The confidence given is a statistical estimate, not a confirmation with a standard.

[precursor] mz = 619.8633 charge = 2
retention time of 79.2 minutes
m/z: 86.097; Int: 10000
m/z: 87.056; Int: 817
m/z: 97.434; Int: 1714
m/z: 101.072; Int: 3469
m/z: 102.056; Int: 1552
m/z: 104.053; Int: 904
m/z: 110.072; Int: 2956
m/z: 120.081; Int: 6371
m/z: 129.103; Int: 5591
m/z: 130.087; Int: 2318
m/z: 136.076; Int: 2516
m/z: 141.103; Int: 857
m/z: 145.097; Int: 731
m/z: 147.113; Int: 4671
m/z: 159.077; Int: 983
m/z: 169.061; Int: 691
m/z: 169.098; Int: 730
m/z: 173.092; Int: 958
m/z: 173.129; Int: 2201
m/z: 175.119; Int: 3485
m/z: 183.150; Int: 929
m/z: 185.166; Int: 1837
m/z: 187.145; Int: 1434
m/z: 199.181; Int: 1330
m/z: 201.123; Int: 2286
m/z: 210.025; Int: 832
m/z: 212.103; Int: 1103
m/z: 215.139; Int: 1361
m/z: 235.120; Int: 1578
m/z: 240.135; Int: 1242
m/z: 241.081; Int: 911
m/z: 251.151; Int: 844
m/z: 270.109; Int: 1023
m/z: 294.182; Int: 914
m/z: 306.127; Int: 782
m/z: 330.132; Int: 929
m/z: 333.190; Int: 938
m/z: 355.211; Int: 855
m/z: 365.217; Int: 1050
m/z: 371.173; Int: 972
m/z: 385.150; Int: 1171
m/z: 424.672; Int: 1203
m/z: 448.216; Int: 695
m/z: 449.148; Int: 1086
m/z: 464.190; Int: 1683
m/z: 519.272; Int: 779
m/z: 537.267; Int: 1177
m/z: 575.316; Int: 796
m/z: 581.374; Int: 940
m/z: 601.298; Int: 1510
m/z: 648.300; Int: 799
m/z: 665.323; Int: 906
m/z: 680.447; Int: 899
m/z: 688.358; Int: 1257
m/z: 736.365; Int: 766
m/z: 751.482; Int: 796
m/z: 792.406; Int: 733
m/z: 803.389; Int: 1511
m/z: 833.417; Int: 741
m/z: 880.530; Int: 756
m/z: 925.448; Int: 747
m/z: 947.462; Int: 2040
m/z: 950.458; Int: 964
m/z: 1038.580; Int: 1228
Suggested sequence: LSGTEAVLIAHK - 0.99
Modifications: none | Elemental formula: C55H95N15O17 | Error: +7.3 ppm | Bond coverage: 7 of 11 | Protein: Kinetochore-associated protein 1 (Kntc1, Q8C3Y4) | Protein positions: 1744-1755 | Species: Mus musculus | Observed mass: 1237.712 Da
Assigned peaks: [(86.10, "imm L/I"), (102.06, "imm E"), (110.07, "imm H"), (129.10, "y1-H2O"), (130.09, "y1-NH3"), (147.11, "y1"), (173.13, "a2"), (201.12, "b2"), (240.14, "b3-H2O"), (355.21, "y3"), (581.37, "y5"), (680.45, "y6"), (751.48, "y7"), (880.53, "y8"), (1038.58, "y10")]

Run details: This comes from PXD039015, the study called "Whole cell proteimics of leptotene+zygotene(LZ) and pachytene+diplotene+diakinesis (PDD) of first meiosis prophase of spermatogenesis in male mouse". The sample under study is from Mus musculus. Enzymatic digestion was performed using trypsin. MS2 spectra: HCD, acquired on Q Exactive Plus.